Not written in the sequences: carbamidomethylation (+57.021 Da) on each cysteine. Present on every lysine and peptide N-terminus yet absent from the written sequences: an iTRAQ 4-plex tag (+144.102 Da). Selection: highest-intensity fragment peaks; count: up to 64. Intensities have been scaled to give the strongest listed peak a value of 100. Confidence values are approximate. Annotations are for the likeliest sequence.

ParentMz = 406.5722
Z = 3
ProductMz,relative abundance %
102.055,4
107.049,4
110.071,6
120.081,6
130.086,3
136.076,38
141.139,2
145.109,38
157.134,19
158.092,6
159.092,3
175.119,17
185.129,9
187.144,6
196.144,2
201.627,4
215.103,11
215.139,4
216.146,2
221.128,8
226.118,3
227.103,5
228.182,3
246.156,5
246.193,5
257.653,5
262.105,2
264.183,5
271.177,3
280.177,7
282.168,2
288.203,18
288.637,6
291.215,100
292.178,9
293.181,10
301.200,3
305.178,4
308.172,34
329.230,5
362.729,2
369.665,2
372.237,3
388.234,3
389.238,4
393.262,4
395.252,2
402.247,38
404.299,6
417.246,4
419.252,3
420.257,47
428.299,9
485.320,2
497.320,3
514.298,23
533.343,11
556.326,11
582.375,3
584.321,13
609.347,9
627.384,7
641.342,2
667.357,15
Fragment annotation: 291.215 is y1, 420.257 is y2, 533.343 is y3, 308.172 is b1, 584.321 is b3, 402.247 is y2-H2O, 201.627 is y2-H2O(2+), 667.357 is b4-H2O, 280.177 is a1, 393.262 is a2, 556.326 is a3, 187.144 is internal TL-CO, 215.139 is internal TL, 102.055 is imm E, 136.076 is imm Y, 145.109 is whole tag
Best hit: YLYTLEK 0.95
Residues whose order the peaks leave open: L2-Y3

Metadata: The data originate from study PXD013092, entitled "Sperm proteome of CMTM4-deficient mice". The sample analysed here came from Mus musculus. Sample conditions: material: sperm; itraq mix: Cmtm4 knockout and wild type. Digested with trypsin. Tandem mass spectra were obtained on Q Exactive.